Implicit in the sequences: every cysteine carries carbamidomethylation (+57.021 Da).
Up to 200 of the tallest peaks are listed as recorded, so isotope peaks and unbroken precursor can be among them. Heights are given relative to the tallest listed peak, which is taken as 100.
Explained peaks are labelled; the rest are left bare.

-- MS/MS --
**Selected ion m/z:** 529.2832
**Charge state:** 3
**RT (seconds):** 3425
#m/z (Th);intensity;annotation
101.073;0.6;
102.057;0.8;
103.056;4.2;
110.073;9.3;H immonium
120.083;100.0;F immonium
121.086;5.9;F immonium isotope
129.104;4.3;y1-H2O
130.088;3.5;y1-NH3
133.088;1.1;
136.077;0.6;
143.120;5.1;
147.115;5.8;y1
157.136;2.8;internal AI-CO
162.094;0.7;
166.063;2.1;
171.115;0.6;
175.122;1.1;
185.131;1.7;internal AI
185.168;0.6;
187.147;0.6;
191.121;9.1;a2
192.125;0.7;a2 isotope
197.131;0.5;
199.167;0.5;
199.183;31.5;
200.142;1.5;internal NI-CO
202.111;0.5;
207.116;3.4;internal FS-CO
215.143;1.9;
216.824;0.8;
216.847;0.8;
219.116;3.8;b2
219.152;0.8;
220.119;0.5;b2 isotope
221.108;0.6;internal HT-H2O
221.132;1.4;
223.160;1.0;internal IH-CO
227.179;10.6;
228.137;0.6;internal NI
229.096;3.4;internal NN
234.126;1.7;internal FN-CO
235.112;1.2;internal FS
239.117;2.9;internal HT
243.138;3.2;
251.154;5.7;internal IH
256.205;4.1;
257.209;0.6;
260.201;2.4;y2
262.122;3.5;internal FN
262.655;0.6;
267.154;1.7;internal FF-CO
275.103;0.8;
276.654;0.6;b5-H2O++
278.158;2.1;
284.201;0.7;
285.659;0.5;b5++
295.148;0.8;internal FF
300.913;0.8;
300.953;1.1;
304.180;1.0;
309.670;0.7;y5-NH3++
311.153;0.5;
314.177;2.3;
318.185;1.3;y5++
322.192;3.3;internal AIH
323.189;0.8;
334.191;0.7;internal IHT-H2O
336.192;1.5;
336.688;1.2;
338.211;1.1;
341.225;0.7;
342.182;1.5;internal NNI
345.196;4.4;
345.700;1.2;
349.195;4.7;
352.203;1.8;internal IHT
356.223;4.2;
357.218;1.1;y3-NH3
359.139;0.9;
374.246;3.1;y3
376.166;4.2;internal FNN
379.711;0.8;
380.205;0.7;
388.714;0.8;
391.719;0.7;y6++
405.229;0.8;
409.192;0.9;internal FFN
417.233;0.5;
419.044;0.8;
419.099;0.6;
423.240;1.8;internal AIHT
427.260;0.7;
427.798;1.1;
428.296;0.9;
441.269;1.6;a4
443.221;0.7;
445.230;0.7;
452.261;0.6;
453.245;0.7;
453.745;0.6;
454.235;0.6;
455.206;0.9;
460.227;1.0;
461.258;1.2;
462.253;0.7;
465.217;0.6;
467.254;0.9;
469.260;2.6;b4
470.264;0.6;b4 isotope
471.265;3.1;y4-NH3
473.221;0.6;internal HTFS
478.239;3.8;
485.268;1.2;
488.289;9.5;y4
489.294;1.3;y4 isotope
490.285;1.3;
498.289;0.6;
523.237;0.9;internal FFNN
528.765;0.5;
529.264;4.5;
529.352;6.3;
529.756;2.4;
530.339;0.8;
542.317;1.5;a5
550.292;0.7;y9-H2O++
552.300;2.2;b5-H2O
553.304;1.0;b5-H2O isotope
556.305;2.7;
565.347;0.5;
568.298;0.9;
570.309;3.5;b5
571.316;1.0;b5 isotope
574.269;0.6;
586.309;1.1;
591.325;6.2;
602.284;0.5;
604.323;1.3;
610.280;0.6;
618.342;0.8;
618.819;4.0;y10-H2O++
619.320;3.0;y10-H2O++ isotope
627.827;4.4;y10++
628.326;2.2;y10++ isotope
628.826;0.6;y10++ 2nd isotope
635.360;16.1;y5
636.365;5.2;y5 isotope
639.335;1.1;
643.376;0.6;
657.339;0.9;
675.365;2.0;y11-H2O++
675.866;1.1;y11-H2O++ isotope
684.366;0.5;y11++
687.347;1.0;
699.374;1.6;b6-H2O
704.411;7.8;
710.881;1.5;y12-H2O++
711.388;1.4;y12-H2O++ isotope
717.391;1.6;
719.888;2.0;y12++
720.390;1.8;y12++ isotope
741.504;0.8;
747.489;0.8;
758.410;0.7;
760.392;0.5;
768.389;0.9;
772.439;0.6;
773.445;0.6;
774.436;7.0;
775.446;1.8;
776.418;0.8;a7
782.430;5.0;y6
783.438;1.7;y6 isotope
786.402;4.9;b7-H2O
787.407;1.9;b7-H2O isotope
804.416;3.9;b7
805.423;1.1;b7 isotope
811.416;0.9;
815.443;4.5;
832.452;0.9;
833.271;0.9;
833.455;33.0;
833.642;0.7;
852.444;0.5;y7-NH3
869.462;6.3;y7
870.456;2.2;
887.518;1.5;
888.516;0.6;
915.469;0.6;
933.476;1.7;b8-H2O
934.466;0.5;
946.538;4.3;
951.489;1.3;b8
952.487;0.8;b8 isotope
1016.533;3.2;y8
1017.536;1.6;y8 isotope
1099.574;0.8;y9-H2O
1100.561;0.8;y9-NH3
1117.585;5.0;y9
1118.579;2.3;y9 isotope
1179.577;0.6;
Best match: FAIHTFSFFNNIK (almost certain, 99%)
Mods: none | Calculated mass: 1584.8089 Da | Error: +11.9 ppm | Cleavages seen: 12 of 12 | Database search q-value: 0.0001 | Protein match: 1-deoxy-D-xylulose 5-phosphate reductoisomerase (dxr, A0A7Z8CXP3) | Neutral mass: 1584.828 Da | Order not fixed by the main ion series: none

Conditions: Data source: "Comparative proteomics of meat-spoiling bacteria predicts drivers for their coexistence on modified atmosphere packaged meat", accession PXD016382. The sample: material: bacterial cells; medium: meat simulation medium; time: exponential growth phase. Enzyme: trypsin. Precursors were fragmented using HCD; instrument: Q Exactive HF-X.